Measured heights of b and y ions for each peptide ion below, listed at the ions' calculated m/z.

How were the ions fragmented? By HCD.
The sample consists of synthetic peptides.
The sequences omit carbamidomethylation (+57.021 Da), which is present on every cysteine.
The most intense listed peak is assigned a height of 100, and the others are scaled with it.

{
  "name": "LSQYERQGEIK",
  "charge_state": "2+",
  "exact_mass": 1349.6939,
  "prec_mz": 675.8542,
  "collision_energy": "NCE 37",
  "mzs": [147.113, 201.123, 260.197, 329.182, 365.714, 389.239, 446.261, 481.738, 492.245, 511.767, 546.259, 574.320, 575.796, 602.801, 619.312, 621.288, 730.421, 777.389, 859.463, 905.448, 962.469, 1022.527, 1091.512, 1150.585, 1204.596, 1237.617],
  "intensities": [74, 12, 47, 7, 1, 1, 6, 1, 2, 4, 3, 4, 11, 1, 30, 1, 19, 9, 23, 3, 12, 46, 100, 17, 7, 22],
  "assignment": ["y1", "b2", "y2", "b3", "y6^2", "y3", "y4", "b8^2", "b4", "y8^2", "b9^2", "y5", "y9^2", "b10^2", "y10^2", "b5", "y6", "b6", "y7", "b7", "b8", "y8", "b9", "y9", "b10", "y10"]
}

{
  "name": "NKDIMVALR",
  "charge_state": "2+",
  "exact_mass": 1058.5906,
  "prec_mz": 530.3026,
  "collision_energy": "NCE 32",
  "mzs": [175.119, 243.145, 288.203, 351.720, 358.172, 359.240, 458.309, 471.256, 473.281, 589.349, 602.297, 701.365, 702.433, 772.402, 817.460, 885.486, 945.555],
  "intensities": [10, 11, 2, 1, 19, 9, 16, 4, 17, 43, 1, 1, 52, 1, 100, 1, 1],
  "assignment": ["y1", "b2", "y2", "y6^2", "b3", "y3", "y4", "b4", "y8^2", "y5", "b5", "b6", "y6", "b7", "y7", "b8", "y8"]
}

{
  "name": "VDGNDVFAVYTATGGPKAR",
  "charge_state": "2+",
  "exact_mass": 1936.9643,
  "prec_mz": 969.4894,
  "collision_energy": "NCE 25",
  "mzs": [175.119, 386.167, 471.304, 501.194, 528.325, 585.347, 600.262, 669.862, 686.394, 719.396, 757.432, 776.910, 818.368, 858.479, 862.442, 917.436, 919.955, 1021.543, 1080.500, 1120.611, 1191.648, 1338.716, 1437.785],
  "intensities": [5, 6, 8, 29, 5, 12, 13, 9, 18, 19, 20, 8, 15, 34, 47, 14, 7, 100, 5, 50, 54, 76, 13],
  "assignment": ["y1", "b4", "y4", "b5", "y5", "y6", "b6", "y13^2", "y7", "y14^2", "y8", "y15^2", "b8", "y9", "y17^2", "b9", "y18^2", "y10", "b10", "y11", "y12", "y13", "y14"]
}